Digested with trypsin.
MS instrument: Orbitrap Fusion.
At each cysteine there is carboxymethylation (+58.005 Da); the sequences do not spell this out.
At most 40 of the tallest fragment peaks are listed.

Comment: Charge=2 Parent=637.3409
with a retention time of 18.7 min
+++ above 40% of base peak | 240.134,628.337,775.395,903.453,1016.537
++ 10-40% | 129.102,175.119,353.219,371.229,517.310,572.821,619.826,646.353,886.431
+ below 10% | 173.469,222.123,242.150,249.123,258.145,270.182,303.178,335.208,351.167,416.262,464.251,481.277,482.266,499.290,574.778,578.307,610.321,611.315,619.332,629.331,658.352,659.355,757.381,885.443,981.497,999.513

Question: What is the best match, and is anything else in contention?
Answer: EKLQEETLQR, 0.99

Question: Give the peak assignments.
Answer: y1 at 175.12, b2-H2O at 240.13, int LQ at 242.15, b2 at 258.15, y2 at 303.18, b3-H2O at 353.22, b3 at 371.23, y3 at 416.26, b4-H2O at 481.28, b4-NH3 at 482.27, b4 at 499.29, y4 at 517.31, y9 2+ at 572.82, b5-H2O at 610.32, b5 at 628.34, y5-NH3 at 629.33, y5 at 646.35, b6 at 757.38, y6 at 775.40, y7-H2O at 885.44, y7-NH3 at 886.43, y7 at 903.45, y8-NH3 at 999.51, y8 at 1016.54

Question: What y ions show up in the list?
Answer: y1, y2, y3, y4, y5, y6, y7, y8 and y9.